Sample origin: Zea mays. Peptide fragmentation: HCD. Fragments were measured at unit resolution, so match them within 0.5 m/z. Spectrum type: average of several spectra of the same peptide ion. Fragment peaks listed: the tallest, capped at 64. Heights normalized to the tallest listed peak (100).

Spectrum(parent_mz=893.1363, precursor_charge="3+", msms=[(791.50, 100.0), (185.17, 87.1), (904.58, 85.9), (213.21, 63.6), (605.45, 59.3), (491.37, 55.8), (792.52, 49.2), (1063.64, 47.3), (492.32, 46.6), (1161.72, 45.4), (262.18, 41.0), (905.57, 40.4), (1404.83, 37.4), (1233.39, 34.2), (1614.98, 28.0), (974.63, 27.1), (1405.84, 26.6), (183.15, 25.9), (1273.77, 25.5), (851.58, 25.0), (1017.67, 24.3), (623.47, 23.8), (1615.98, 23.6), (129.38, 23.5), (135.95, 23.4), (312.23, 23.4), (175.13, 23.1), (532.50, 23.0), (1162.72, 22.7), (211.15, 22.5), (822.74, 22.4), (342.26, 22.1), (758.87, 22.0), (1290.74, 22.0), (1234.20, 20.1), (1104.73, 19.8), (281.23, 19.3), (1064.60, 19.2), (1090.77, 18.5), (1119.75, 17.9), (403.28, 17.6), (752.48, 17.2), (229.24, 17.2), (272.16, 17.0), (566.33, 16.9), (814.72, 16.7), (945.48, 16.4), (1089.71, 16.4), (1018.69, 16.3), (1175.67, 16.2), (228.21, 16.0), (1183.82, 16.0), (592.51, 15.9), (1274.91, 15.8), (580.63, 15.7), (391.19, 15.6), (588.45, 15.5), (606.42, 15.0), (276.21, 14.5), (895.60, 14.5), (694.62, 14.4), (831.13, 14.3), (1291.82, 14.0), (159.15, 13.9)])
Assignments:
| m/z | ion |
|---|---|
| 175.13 | y1 |
| 262.18 | y2 |
| 391.19 | y3 |
| 492.32 | y4 |
| 605.45 | y5 |
| 791.50 | y6 |
| 904.58 | y7 |
| 1017.67 | y8 |
| 1104.73 | y9 |
| 1161.72 | y10 |
| 1290.74 | y11 |
| 1404.83 | y12 |
| 1614.98 | y14 |
| 1090.77 | y19²⁺ |
| 1183.82 | y21²⁺ |
| 1233.39 | y22²⁺ |
| 213.21 | b2 |
| 312.23 | b3 |
| 1063.64 | b10 |
| 532.50 | b10²⁺ |
| 1273.77 | b12 |
| 694.62 | b13²⁺ |
| 831.13 | b16²⁺ |
| 588.45 | y5-NH3 |
| 185.17 | a2 |
| 822.74 | y22³⁺ or b16-NH3²⁺ |
| 159.15 | imm. W |
| 606.42 | y5 13C |
| 792.52 | y6 13C |
| 905.57 | y7 13C |
| 1018.69 | y8 13C |
| 1064.60 | b10 13C |
| 1162.72 | y10 13C |
| 1274.91 | b12 13C |
| 1291.82 | y11 13C |
| 1405.84 | y12 13C |
| 1615.98 | y14 13C |
Proposed sequence: VIVEGSVQHNPLNEGSILWITESR
Chance of being right: 99%
Formula: C118H189N33O38; Theoretical neutral mass: 2676.3871 Da; Intensity explained: 68%; Bond coverage: 16 of 23